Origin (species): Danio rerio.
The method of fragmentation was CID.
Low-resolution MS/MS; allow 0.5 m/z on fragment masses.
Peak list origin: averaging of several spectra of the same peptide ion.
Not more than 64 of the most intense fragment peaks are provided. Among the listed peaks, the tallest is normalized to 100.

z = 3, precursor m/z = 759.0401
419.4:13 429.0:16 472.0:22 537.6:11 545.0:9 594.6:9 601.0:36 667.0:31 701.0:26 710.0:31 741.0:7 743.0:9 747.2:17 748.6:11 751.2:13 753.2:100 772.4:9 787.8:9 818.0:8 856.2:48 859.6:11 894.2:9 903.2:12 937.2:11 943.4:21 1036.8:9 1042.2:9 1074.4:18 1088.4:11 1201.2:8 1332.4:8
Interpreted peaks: b5 = 472.0; y10^2+ = 537.6; b12^2+ = 545.0; y11^2+ = 594.6; b13^2+ = 601.0; b14^2+ = 667.0; b8 or b15-H2O^2+ = 701.0; b15^2+ = 710.0; y7-H2O = 741.0; prec-H2O^3+ = 753.2; b9 = 772.4; y15^2+ = 787.8; y8 = 856.2; b10 = 903.2; y9 = 943.4; y21-H2O^2+ = 1036.8; y10 = 1074.4; b12 = 1088.4; b13 = 1201.2; b14 = 1332.4
Putative peptide: AIAESGTAAMNAIMSPDPLSTAR
Certainty: 0.90
Molecular formula: C94H159N27O34S2; Cleavages seen: 8 of 22; Stretches of unproven order: A1-S5, G6-A8, N11-A12, P16-R23